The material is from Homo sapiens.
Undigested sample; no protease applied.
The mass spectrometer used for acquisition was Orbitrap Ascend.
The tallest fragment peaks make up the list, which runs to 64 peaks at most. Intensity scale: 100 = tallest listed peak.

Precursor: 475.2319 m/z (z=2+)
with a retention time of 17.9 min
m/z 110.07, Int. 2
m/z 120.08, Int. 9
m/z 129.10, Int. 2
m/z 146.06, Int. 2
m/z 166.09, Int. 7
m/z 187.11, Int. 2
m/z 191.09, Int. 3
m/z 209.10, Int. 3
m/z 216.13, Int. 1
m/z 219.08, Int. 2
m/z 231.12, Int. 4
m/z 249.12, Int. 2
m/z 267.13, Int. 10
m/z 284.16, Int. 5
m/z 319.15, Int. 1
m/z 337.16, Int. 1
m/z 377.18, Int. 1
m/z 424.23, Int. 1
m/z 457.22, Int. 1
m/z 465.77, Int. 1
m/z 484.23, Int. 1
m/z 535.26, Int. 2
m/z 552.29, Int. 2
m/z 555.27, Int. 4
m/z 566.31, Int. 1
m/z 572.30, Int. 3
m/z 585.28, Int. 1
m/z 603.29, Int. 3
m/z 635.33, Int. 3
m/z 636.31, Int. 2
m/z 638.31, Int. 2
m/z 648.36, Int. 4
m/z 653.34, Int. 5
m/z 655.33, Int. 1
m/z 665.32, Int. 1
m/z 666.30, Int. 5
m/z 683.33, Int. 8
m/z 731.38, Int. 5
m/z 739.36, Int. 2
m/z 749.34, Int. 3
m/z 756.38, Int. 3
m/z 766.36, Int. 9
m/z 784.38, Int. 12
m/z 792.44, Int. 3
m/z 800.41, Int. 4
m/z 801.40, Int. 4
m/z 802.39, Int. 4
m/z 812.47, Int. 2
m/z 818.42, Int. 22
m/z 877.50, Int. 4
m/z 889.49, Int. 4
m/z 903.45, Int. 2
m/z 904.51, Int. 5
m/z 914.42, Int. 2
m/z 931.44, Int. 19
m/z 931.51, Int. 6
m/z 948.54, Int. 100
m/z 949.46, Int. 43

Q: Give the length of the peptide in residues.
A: The peptide is 8 residues long.

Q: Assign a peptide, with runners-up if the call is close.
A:
1. MSKHAQTF (0.99)

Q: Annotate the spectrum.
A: 166.09 (y1), 267.13 (y2), 603.29 (y5), 731.38 (y6), 818.42 (y7), 219.08 (b2), 484.23 (b4), 555.27 (b5), 683.33 (b6), 784.38 (b7), 249.12 (y2-H2O), 377.18 (y3-H2O), 585.28 (y5-H2O), 800.41 (y7-H2O), 801.40 (y7-NH3), 665.32 (b6-H2O), 666.30 (b6-NH3), 766.36 (b7-H2O), 191.09 (a2), 655.33 (a6), 756.38 (a7), 949.46 (prec), 424.23 (int SKHA), 110.07 (Imm-H), 120.08 (Imm-F)

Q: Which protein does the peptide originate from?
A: Superkiller complex protein 2 (SKIC2, Q15477), residues 529 to 536.